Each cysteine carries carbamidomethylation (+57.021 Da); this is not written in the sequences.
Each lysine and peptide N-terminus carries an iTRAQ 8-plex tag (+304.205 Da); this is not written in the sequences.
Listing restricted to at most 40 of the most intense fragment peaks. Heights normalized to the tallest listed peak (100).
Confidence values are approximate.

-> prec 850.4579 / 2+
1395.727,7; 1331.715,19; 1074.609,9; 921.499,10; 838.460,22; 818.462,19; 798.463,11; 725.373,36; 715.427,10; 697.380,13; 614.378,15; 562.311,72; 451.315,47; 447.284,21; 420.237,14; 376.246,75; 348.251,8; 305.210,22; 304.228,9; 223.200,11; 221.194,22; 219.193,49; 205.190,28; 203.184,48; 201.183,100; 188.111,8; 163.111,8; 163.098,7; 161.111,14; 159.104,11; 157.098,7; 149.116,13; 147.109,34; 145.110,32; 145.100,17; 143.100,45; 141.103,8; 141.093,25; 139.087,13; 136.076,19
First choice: AADYLM[+15.9949]TYK
Estimated confidence: 99%
Formula: C63[13C]14H122N16[15N]2O22S | Intensity explained: 43% | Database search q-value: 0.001 | Organism: Microcystis aeruginosa | Stretches of unproven order: none
Peak identities:
| m/z | ion |
|---|---|
| 136.076 | imm. Y |
| 305.210 | intact tag |
| 348.251 | a1+ |
| 376.246 | b1+ |
| 447.284 | b2+ |
| 451.315 | y1+ |
| 562.311 | b3+ |
| 614.378 | y2+ |
| 697.380 | a4+ |
| 715.427 | y3+ |
| 725.373 | b4+ |
| 798.463 | y4-CH4SO+ |
| 818.462 | parent-CH4SO++ |
| 838.460 | b5+ |
| 921.499 | b6-CH4SO+ |
| 1074.609 | y6-CH4SO+ |

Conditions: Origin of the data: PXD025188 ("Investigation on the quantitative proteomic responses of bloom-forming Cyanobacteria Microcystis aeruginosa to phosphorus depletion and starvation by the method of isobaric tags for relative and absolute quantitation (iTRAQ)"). Derived from Microcystis aeruginosa. Recorded for this sample: strain: FACHB-905; material: cells; medium: BG-11 with varied phosphorus; time: 7 days; mixed conditions: phosphorus 5.4 mg/L (2 replicates), 0.054 mg/L (3 replicates), 0 mg/L (3 replicates); fraction: SCX fraction 7. Proteolysis was carried out with trypsin. The fragmentation method was HCD, and the measurements were made on Q Exactive HF.